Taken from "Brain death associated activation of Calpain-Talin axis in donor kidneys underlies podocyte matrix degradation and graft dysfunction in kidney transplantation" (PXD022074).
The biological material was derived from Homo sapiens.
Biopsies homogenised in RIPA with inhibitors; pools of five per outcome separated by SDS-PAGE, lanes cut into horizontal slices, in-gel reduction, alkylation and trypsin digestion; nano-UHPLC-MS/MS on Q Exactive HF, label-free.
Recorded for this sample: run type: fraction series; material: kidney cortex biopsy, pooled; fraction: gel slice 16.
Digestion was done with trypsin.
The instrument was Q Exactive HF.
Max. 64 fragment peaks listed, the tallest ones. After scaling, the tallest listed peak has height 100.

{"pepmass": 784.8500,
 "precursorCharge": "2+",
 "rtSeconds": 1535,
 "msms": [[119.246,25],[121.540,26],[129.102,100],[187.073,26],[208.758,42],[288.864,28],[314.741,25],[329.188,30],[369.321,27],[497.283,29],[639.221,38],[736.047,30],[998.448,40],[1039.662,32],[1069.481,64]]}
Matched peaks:
ion	m/z
y3 +GPR	329.188
y5 +AP	497.283
y10	998.448
y11 +A	1069.481
b2 +GE	187.073
Suggested sequence: GEAGGQAEAEGDAPGPR (prob. 90%)
Modified residues: none | Elemental formula: C62H97N21O27 | Explained intensity: 34% | Bond coverage: 5 of 16 | Source protein: Cell growth regulator with EF hand domain protein 1 (CGREF1, Q99674) | Measured neutral mass: 1567.685 Da | Order not shown by the fragments: G1-E2, A3-Q6, E8-D12, A13-P14, G15-R17